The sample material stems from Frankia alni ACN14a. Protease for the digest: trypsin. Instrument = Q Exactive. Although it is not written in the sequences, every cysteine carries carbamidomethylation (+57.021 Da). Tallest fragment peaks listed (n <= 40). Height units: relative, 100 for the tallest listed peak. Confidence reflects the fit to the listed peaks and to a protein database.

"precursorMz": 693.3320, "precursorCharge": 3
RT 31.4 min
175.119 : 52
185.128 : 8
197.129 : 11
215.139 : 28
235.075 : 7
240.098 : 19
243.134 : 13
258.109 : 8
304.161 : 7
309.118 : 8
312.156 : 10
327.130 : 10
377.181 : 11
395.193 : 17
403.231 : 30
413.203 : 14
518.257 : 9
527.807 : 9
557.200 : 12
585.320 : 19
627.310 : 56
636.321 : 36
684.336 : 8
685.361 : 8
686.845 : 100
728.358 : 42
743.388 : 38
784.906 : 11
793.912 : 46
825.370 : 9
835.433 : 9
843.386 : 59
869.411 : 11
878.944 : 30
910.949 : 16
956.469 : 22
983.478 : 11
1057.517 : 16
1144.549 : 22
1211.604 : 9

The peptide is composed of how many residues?
19 amino acid residues.

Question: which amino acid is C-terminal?
Arginine, i.e. R.

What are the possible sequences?
EQSM[Oxidation]TITGGSALPRDDIDR
Confidence: 99%

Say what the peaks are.
175.119 y1, 185.128 internal-AL, 197.129 internal-TI-H2O, 215.139 internal-TI, 235.075 internal-SM[Oxidation], 240.098 b2-H2O, 258.109 b2, 327.130 b3-H2O, 395.193 y6²⁺, 403.231 y3, 518.257 y4, 627.310 y12-H2O²⁺, 636.321 y12²⁺, 686.845 y13²⁺, 743.388 y14²⁺, 784.906 y15-H2O²⁺, 793.912 y15²⁺, 869.411 y7-NH3, 878.944 y17-CH4SO²⁺, 910.949 y17²⁺